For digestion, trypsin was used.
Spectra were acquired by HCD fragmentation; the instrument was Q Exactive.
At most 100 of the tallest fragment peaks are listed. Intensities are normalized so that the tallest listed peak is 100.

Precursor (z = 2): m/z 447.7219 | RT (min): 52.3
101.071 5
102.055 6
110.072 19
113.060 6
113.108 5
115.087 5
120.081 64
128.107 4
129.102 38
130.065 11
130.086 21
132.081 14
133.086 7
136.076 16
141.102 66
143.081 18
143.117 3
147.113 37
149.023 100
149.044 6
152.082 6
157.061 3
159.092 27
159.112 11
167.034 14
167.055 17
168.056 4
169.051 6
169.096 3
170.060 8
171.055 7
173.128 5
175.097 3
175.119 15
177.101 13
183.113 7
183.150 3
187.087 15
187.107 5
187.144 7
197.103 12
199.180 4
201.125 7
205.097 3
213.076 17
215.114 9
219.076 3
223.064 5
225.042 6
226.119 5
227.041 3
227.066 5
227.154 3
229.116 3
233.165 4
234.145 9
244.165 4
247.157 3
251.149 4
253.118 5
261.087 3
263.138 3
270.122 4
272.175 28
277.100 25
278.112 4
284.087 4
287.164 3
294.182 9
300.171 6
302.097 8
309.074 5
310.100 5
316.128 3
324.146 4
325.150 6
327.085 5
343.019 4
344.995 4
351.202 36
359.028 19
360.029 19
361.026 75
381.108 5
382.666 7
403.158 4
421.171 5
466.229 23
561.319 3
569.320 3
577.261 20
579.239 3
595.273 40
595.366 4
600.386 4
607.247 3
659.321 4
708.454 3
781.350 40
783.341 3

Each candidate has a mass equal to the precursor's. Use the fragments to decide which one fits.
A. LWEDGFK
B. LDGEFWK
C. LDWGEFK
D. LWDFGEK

A fits best. Matched ions (b and y): 7 for A, 3 for B, 4 for C and 4 for D.

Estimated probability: 99%
Interpreted peaks: 102.06 [imm E], 120.08 [imm F], 129.10 [y1-H2O+], 130.09 [y1-NH3+], 147.11 [y1+], 159.09 [imm W], 272.18 [a2+], 284.09 [int(EDG-H2O)], 294.18 [y2+], 300.17 [b2+], 302.10 [int(EDG)], 351.20 [y3+], 382.67 [y6-NH3++], 466.23 [y4+], 577.26 [y5-H2O+], 595.27 [y5+], 781.35 [y6+]